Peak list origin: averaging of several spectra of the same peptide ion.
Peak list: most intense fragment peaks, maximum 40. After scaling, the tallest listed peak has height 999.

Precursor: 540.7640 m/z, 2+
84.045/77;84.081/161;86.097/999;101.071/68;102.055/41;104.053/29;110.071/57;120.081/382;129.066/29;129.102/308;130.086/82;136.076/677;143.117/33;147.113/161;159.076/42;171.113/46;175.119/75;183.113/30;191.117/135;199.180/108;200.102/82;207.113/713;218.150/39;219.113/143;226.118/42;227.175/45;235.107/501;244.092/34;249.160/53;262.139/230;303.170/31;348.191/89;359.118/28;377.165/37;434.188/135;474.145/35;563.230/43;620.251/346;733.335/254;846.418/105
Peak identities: y1 (147.113), y2 (262.139), y3 (377.165), y4 (434.188), y5 (563.230), y6 (620.251), y7 (733.335), y8 (846.418), b2 (235.107), b3 (348.191), y1-H2O (129.102), y1-NH3 (130.086), a2 (207.113), internal LG-CO (143.117), internal LG (171.113), internal IL-CO (199.180), internal IL (227.175), internal GEG (244.092), internal GEGD (359.118), imm E-H2O (84.045), imm K-NH3 (84.081), imm L/I (86.097), imm E (102.055), imm Y (136.076)
Rank 1: AYILGEGDDK 0.99
Mods: none
Elemental formula: C47H73N11O18
Cleavages seen: 8 of 9
Species: Escherichia coli
Order not fixed by the main ion series: A1-Y2

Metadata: Origin (species): Escherichia coli. Fragmentation was done with HCD.